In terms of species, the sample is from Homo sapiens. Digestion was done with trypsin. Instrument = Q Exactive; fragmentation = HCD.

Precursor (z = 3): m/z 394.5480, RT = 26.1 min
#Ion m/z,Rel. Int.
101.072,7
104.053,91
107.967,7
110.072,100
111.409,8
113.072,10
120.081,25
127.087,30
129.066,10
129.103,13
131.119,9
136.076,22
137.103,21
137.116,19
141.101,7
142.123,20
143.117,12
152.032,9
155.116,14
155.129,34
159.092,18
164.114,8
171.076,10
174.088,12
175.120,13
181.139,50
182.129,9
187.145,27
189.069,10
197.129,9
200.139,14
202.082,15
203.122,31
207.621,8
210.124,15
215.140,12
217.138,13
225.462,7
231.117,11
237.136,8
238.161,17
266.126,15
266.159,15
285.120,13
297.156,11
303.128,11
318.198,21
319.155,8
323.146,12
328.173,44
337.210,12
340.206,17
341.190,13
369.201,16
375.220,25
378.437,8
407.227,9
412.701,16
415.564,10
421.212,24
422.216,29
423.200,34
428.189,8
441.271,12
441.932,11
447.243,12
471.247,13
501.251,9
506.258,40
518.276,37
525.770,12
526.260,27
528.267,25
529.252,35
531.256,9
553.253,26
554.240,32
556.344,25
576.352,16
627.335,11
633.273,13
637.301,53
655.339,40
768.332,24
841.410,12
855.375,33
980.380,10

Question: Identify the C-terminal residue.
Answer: Arginine (R).

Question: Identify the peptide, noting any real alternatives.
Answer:
1. IQVWHAEHR(+6.02), 0.99

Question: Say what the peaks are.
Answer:
mz,ion
101.072,immonium Q
110.072,immonium H
159.092,immonium W
164.114,y1-NH3
181.139,y1
318.198,y2
328.173,y5^2
412.701,y6-NH3^2
421.212,y6^2
447.243,y3
501.251,b8^2
518.276,y4
525.770,y8-H2O^2
526.260,y8-NH3^2
655.339,y5
841.410,y6

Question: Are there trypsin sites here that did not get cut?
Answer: None were missed.

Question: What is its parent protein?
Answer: Ezrin (EZR, P15311), residues 172 to 180.